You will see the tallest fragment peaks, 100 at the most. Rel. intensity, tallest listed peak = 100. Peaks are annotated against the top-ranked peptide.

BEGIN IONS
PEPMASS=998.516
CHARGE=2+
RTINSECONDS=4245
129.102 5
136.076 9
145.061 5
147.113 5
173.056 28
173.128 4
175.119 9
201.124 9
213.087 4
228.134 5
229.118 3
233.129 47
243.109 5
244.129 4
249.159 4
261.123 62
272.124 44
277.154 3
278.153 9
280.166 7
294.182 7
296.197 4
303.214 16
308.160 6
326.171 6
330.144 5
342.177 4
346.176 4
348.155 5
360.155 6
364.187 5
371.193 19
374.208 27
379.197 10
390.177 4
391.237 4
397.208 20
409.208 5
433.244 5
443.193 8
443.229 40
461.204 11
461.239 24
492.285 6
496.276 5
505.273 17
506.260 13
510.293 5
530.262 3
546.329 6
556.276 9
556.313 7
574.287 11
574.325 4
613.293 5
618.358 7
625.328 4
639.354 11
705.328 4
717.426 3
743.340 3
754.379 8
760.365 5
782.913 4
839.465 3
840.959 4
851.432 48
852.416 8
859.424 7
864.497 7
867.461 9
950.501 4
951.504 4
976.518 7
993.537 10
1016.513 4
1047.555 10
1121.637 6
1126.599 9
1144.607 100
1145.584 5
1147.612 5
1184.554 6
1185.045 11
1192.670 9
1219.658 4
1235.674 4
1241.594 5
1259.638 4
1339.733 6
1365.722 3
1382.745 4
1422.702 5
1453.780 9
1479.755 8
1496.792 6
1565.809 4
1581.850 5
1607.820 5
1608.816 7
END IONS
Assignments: y1+ = 147.11; y2+ = 278.15; y3+ = 391.24; y4+ = 492.29; y5+ = 639.35; y6+ = 754.38; y7+ = 851.43; y8+ = 950.50; y9+ = 1047.56; y10+ = 1144.61; y11+ = 1259.64; y12+ = 1422.70; b2+ = 261.12; b3+ = 374.21; b4+ = 461.24; b5+ = 574.33; b7+ = 852.42; b10+ = 1145.58; y1-H2O+ = 129.10; y10-H2O+ = 1126.60; b4-H2O+ = 443.23; b5-H2O+ = 556.31; a2+ = 233.13; a4+ = 433.24; a5+ = 546.33; int(LS-CO) = 173.13; int(LS) = 201.12; int(DP) = 213.09; int(YL-CO) = 249.16; int(YL) = 277.15; int(PPV) = 294.18; int(YLS-H2O) = 346.18; int(PDF) = 360.16; int(YLS) = 364.19; int(DPPV) = 409.21; int(PDFT) = 461.20; int(PPVPD) = 506.26; int(PVPDF) = 556.28; int(PDFTI) = 574.29; int(PDFTIM) = 705.33; Imm-Y = 136.08; y8+ 13C = 951.50
Peptide: PYLSIYDPPVPDFTIMK (90%)
PTMs: none; Taxon: Homo sapiens

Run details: Material from Homo sapiens was analysed. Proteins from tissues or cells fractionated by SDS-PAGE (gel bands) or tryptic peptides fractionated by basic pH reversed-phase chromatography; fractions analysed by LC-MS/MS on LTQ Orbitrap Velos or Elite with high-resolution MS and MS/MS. Experimental condition: clinical group: histologically normal; time: adult; material: CD4+ T cells; extract: basic reversed-phase peptide fractionation; method: basic reversed-phase fractionation, LTQ Orbitrap Elite; fraction: 22. Precursor fragmentation: HCD.